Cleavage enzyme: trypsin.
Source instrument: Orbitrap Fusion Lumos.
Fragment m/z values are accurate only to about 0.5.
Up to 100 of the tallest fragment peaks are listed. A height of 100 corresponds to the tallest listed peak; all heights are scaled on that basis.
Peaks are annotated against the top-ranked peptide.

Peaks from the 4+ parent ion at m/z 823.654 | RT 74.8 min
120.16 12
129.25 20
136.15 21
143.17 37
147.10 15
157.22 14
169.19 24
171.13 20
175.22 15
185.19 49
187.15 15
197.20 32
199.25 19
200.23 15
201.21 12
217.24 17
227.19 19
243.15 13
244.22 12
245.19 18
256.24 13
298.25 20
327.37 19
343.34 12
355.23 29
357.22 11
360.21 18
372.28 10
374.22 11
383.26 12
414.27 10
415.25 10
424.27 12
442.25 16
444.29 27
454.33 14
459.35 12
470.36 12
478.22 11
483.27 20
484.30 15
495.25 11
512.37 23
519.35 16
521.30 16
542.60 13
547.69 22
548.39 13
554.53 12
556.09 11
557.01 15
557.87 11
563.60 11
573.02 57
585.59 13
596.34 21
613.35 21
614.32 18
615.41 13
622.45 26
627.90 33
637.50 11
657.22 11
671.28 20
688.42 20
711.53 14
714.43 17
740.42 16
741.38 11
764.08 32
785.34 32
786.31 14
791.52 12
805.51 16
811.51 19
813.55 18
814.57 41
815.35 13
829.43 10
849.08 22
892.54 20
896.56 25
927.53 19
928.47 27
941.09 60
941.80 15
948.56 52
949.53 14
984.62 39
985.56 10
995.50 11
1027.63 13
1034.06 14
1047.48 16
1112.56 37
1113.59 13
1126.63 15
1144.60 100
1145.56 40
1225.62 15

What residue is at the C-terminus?
Arginine, R.

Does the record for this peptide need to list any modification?
No modifications to list.

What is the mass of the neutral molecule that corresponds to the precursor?
3290.587 Da, calculated as (m/z − 1.00728) × 4.

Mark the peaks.
175.22 y1 +R, 444.29 y4 +PTA, 573.02 y5 +E, 688.42 y6 +D, 896.56 y8 +AH, 995.50 y9 +V, 764.08 y14 2+, 849.08 y16 2+ +AV, 892.54 y17 2+ +S, 941.09 y18 2+ +P, 627.90 y18 3+, 984.62 y19 2+ +S, 1034.06 y20 2+ +V, 185.19 b2 +IA, 298.25 b3 +L, 1126.63 b12, 1225.62 b13 +V, 157.22 a2 or y1-H2O

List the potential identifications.
IALPGDNTADSAVVSPSAVVDETSVAHDEPTAR (confidence 99%)

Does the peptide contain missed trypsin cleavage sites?
Missed cleavages: none.